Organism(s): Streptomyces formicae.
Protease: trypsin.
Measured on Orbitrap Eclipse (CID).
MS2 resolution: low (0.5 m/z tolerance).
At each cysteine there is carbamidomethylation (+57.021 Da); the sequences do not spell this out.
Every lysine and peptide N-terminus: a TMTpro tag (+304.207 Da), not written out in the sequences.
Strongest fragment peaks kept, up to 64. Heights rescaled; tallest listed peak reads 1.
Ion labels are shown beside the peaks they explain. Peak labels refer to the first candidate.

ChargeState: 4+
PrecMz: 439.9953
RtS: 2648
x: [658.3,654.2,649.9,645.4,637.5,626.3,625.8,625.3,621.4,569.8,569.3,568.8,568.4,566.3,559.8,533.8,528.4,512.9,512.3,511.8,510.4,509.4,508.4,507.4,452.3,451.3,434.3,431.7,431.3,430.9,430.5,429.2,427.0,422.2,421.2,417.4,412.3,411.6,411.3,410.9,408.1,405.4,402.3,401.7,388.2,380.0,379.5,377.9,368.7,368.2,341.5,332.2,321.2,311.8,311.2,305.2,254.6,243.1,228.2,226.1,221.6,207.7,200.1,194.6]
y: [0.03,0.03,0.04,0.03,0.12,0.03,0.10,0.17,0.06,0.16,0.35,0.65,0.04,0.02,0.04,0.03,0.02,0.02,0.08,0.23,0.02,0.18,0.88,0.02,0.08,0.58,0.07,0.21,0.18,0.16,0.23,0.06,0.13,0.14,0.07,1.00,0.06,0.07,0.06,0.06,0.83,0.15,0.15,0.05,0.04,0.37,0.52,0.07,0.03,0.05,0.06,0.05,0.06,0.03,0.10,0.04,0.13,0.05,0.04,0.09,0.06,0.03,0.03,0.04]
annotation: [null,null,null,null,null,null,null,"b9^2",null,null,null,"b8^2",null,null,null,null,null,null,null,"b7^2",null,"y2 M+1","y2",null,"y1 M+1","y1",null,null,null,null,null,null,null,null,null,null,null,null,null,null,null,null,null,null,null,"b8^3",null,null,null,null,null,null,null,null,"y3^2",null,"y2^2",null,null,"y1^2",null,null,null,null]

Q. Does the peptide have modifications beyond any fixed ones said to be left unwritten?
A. No, there is none to report.

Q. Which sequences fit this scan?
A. HGDDHGVNLGK [0.99]

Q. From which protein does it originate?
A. DNA alkylation repair protein (J4032_11820, A0ABY3WKC2), residues 33 to 43; it is shared, with other genes numbering 1.

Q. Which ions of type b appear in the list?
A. b7, b8 and b9.